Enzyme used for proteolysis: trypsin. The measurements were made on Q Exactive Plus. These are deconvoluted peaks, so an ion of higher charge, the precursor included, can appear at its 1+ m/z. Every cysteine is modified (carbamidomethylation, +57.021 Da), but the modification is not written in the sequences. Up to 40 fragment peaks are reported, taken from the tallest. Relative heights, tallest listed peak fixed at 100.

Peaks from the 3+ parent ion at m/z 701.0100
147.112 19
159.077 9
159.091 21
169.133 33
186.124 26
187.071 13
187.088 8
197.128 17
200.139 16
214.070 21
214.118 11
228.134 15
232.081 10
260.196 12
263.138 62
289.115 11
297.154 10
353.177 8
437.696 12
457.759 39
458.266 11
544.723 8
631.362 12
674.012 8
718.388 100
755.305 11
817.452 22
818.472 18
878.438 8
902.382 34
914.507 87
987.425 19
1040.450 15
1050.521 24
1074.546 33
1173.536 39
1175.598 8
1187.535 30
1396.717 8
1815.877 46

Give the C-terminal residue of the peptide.
Lysine, i.e. K.

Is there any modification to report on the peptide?
Negative.

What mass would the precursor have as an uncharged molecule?
The value is 2100.008 Da, the product of (m/z − 1.00728) and 3.

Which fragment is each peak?
* 147.112 = y1
* 260.196 = y2
* 631.362 = y5
* 718.388 = y6
* 817.452 = y7
* 914.507 = y8
* 457.759 = y8 2+
* 1815.877 = y17
* 187.071 = b2
* 1040.450 = b11
* 159.077 = a2
* 169.133 = internal-VP-CO
* 197.128 = internal-VP
* 159.091 = imm W

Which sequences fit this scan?
ADVPEGHGYGGFPVSGQWLK (99%)

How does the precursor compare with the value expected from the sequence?
Taking 701.0094 as the calculated m/z, the error equals +0.8 ppm.